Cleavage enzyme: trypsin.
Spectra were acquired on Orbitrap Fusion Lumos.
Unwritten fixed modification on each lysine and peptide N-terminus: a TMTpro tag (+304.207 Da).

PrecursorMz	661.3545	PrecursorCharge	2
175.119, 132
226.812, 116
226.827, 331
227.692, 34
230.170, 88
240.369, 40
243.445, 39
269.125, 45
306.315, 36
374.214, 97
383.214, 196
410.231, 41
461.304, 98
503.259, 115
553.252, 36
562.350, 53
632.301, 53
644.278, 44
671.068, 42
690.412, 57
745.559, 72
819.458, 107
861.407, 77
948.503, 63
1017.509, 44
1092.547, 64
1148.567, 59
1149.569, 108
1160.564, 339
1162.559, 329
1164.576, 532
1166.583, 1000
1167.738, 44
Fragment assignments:
m/z 175.119: y1
m/z 374.214: y3
m/z 461.304: b2
m/z 503.259: y4
m/z 562.350: b3
m/z 632.301: y5
m/z 690.412: b4
m/z 819.458: b5
m/z 861.407: y7
m/z 948.503: b6
Interpretation: GVTQEQ(deam)AQR
Probability: 98%
Not ruled out: nothing close
Modifications: deamidation on Q6
Chemical formula: C48[13C]7H93N15[15N]2O20
Monoisotopic mass: 1320.6958 Da
Precursor mass error: -1.0 ppm
Intensity explained: 19%
Backbone bonds with an ion: 6 of 8
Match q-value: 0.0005
Order taken from the database: G1-V2, A7-Q8